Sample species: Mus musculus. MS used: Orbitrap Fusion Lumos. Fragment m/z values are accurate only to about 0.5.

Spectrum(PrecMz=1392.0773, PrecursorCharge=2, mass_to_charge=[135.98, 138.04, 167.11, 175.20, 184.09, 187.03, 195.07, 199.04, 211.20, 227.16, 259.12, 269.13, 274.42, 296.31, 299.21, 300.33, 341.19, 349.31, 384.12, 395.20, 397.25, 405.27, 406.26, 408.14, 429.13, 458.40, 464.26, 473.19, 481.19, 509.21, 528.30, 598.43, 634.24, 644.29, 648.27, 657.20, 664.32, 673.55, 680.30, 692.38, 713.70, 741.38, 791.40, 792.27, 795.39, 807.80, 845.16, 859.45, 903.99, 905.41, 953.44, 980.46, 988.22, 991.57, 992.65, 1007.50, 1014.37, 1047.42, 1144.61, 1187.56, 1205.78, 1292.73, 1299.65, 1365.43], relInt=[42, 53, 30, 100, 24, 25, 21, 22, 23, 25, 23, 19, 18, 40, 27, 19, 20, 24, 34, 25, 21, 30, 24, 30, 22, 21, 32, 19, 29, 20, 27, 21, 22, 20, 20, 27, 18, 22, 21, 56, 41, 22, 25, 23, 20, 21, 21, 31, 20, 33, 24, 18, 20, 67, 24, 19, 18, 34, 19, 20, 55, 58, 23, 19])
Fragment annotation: none made
Candidates, best first: not identified